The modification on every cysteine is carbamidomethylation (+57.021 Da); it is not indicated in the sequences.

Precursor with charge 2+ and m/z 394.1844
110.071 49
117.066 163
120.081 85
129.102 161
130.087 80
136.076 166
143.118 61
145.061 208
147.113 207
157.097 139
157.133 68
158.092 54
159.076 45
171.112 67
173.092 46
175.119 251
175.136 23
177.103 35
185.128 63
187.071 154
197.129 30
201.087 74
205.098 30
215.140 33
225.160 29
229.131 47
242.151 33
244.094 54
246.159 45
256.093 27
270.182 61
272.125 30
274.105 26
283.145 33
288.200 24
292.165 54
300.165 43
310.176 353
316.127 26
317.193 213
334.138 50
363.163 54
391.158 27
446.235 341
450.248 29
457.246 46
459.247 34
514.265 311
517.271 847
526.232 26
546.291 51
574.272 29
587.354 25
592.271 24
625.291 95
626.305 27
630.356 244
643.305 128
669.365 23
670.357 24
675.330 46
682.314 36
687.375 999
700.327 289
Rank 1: SGEGFYK
Conf.: near certain, 99%
Modifications: none | Formula: C36H50N8O12 | Theoretical neutral mass: 786.3548 Da | Precursor mass error: -0.7 ppm | Matched intensity: 36% | Cleavages seen: 6 of 6 | Observed mass: 786.354 Da
Ions assigned: 117.066 -> a2 | 120.081 -> F immonium | 129.102 -> y1-H2O | 130.087 -> y1-NH3 | 136.076 -> Y immonium | 145.061 -> b2 | 147.113 -> y1 | 244.094 -> internal GEG | 256.093 -> b3-H2O | 274.105 -> b3 | 292.165 -> y2-H2O | 310.176 -> y2 | 316.127 -> internal EGF-H2O | 334.138 -> internal EGF | 391.158 -> internal GEGF | 457.246 -> y3 | 514.265 -> y4 | 625.291 -> y5-H2O | 643.305 -> y5 | 682.314 -> y6-H2O | 700.327 -> y6
Likely interfering peptide: VGLAEAAR [z=2] - 157.097 -> b2 | 175.119 -> y1 | 270.182 -> b3 | 317.193 -> y3 | 446.235 -> y4 | 517.271 -> y5 | 630.356 -> y6 | 687.375 -> y7

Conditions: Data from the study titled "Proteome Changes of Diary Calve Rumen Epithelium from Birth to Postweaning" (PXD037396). Sample from Bos taurus. Sample details: strain: Holstein; material: rumen epithelium. The digesting enzyme was trypsin. Note that the data were acquired on Q Exactive HF with HCD fragmentation.